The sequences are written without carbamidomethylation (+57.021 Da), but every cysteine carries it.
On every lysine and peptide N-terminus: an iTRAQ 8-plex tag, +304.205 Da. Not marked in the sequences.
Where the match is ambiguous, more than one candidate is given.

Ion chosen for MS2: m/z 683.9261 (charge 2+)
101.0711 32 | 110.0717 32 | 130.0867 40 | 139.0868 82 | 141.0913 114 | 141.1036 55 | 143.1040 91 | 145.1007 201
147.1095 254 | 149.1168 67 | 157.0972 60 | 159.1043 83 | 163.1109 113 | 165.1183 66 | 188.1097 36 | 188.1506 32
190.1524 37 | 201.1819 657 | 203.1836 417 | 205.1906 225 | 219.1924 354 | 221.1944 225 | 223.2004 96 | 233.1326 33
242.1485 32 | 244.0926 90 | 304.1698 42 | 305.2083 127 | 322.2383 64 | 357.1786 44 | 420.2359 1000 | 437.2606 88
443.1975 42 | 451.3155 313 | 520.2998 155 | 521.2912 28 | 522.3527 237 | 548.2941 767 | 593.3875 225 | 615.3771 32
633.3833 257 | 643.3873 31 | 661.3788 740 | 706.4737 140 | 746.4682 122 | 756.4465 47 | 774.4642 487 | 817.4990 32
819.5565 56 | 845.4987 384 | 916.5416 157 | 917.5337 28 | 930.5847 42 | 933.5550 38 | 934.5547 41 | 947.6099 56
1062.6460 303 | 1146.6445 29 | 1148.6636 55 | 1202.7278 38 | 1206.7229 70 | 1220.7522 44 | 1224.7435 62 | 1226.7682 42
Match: DQLLAAK
Posterior probability: 99%
PTMs: only the fixed ones
Error: -4.7 ppm
Explained intensity: 54%
Bond coverage: 6 of 6
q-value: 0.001
Measured neutral mass: 1365.838 Da
Residues whose order the peaks leave open: none
Fragment assignments:
mz,ion
420.2359,b1
548.2941,b2
661.3788,b3
774.4642,b4
845.4987,b5
451.3155,y1
633.3833,a3
522.3527,y2
593.3875,y3
916.5416,b6
520.2998,a2
706.4737,y4
305.2083,cleaved tag
746.4682,a4
819.5565,y5
947.6099,y6
756.4465,b4-H2O
930.5847,y6-NH3
817.4990,a5
242.1485,internal QL
101.0711,imm Q

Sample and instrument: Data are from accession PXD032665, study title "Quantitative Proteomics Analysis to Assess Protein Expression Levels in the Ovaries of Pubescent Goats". The biological material was derived from Capra hircus. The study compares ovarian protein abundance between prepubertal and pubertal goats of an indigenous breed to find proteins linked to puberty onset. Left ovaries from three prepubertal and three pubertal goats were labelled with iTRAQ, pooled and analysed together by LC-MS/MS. The sample: strain: Anhui white goat; material: ovary; itraq mix: prepubertal and pubertal ovaries. Enzymatic digestion was performed using trypsin. MS instrument: Q Exactive HF.